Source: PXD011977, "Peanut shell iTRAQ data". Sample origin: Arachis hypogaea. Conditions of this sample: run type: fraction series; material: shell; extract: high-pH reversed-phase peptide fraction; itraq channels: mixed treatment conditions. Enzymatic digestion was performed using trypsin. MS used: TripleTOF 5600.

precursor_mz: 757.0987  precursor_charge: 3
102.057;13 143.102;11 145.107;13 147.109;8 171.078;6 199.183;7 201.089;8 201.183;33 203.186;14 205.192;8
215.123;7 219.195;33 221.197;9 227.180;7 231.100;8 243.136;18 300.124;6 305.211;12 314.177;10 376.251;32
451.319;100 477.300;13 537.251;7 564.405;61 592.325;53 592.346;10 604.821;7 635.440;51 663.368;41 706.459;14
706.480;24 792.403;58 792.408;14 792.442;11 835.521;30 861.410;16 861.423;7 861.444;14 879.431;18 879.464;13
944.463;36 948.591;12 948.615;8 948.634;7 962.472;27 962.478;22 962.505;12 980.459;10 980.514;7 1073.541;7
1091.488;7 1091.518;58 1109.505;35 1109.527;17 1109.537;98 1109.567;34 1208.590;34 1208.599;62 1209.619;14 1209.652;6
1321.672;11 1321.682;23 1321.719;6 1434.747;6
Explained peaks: y1 (451.319) | b9 (1208.599) | y2 (564.405) | b8-H2O (1091.518) | b5 (792.403) | b3 (592.325) | y3 (635.440) | b4 (663.368) | b1 (376.251) | y5 (835.521) | b7-H2O (962.472) | y4 (706.480) | b10 (1321.682) | int. LE (243.136) | b6 (879.431) | b8 (1109.527) | b2 (477.300) | intact tag (305.211) | y6 (948.615) | int. AE (201.089) | int. TE (231.100) | b6-H2O (861.423) | b11 (1434.747)
Best candidate: [+304.2054]-ATDAESTEVILEAALK[+304.2054] (very high, 99%)
Mods: an iTRAQ 8-plex tag on the N-terminus and an iTRAQ 8-plex tag on K16 | Formula: C85[13C]14H169N23[15N]2O34 | Calculated mass: 2268.2674 Da | Matched intensity: 53% | Bond coverage: 14 of 15 | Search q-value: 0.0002 | Observed mass: 2268.274 Da | Stretches of unproven order: T7-E8